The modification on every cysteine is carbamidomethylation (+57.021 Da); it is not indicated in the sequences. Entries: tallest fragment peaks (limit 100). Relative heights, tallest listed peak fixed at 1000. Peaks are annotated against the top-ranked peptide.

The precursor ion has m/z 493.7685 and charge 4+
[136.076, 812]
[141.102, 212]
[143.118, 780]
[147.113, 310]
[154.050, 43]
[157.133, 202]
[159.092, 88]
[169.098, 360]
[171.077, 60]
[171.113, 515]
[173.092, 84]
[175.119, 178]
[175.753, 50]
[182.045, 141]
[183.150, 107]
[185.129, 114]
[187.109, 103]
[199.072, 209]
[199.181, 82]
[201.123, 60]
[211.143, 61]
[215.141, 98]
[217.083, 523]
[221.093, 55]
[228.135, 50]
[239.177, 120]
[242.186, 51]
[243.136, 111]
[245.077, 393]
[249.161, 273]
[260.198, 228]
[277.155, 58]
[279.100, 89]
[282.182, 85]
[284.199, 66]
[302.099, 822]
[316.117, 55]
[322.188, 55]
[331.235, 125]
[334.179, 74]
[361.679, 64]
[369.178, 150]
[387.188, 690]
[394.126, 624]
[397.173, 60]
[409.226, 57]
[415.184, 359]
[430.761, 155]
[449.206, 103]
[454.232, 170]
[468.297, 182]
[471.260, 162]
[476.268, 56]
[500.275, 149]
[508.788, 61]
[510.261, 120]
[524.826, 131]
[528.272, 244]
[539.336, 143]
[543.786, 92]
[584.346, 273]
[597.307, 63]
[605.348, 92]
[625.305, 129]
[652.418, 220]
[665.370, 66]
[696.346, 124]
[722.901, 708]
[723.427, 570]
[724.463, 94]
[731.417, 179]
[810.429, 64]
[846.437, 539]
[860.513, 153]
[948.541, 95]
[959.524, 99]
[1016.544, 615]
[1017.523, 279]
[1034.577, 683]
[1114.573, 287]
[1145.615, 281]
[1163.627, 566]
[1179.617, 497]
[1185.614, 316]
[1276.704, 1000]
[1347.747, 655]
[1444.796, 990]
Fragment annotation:
m/z 147.113: y1 +K
m/z 260.198: y2 +L
m/z 331.235: y3 +A
m/z 468.297: y4 +H
m/z 539.336: y5 +A
m/z 652.418: y6 +L
m/z 860.513: y8 +HA
m/z 430.761: y8 2+
m/z 1034.577: y10 +SS
m/z 1163.627: y11 +E
m/z 1276.704: y12 +L
m/z 1347.747: y13 +A
m/z 1444.796: y14 +P
m/z 722.901: y14 2+
m/z 245.077: b2 +N[+0.9840]E
m/z 302.099: b3 +G
m/z 415.184: b4 +I
m/z 528.272: b5 +I
m/z 625.305: b12 2+
m/z 242.186: y2-H2O
m/z 508.788: y10-H2O 2+
m/z 1145.615: y11-H2O
m/z 665.370: y13-H2O 2+
m/z 397.173: b4-H2O
m/z 510.261: b5-H2O
m/z 217.083: a2
m/z 387.188: a4
m/z 500.275: a5
m/z 141.102: internal-PA-CO
m/z 143.118: internal-GI-CO
m/z 157.133: internal-AL-CO
m/z 169.098: internal-PA
m/z 171.113: internal-GI
m/z 183.150: internal-IP-CO
m/z 185.129: internal-AL
m/z 211.143: internal-IP
m/z 215.141: internal-LE-CO
m/z 243.136: internal-LE
m/z 282.182: internal-IPA
m/z 284.199: internal-GII
m/z 322.188: internal-HAL
First choice: N[+0.9840]EGIIPALESSHALAHALK [probable, 95%]
PTMs: deamidation on N1; Calculated mass: 1971.0425 Da; Error: +1.2 ppm; Share of listed intensity explained: 60%; Source protein: Tryptophan synthase beta chain (trpB, A0A7H8UJM0); Protein positions: 342-360; Measured neutral mass: 1971.045 Da; Stretches of unproven order: N1-E2

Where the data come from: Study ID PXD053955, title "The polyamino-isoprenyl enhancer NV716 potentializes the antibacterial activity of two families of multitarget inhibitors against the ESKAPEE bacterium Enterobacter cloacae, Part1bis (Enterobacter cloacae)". Taxon: Enterobacter cloacae. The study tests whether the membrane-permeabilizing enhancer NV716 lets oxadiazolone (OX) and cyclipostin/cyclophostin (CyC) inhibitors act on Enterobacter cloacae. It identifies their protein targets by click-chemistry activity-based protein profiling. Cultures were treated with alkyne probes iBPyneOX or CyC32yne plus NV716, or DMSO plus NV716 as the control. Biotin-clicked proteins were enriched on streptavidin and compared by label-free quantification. Recorded for this sample: strain: ATCC 23355; material: cell lysate; extract: streptavidin enrichment of click-labelled proteins. Digestion was done with trypsin. Spectra from Q Exactive Plus. Fragment peaks have been charge-reduced to 1+ wherever their charge could be determined.